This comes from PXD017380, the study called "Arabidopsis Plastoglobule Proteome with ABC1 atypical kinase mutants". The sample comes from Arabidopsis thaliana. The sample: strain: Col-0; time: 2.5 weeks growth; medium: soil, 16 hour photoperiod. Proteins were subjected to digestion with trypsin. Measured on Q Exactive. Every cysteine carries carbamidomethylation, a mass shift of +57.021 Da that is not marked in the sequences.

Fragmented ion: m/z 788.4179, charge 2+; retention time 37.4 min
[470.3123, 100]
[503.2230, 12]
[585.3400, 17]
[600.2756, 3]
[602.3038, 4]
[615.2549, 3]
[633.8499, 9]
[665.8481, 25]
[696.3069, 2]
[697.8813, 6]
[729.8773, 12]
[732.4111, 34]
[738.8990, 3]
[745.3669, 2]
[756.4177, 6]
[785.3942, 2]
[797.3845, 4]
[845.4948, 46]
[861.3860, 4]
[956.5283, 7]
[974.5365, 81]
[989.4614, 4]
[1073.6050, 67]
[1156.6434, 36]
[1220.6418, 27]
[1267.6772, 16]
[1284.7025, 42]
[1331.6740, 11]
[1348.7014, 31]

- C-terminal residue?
  Arginine, symbol R.

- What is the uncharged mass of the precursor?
  Using (m/z − 1.00728) × 2, the mass is 1574.821 Da.

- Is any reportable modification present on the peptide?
  The answer is yes: oxidation on M4.

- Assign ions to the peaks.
  470.3123: y4
585.3400: y5
732.4111: y6
845.4948: y7
974.5365: y8
1073.6050: y9
1220.6418: y10
1348.7014: y11
602.3038: b5
956.5283: y8-H2O
1156.6434: y10-CH4SO
1284.7025: y11-CH4SO
1331.6740: y11-NH3
665.8481: y11-H2O^2+
729.8773: y12-H2O^2+
756.4177: precursor-CH4SO^2+

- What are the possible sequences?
  VQQM[+15.9949]VELFDPVVR [very high]

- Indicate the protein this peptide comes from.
  At1g50450/F11F12_20 (At1g50450, Q94BZ0), residues 309 to 321; it is shared, with other genes numbering 2.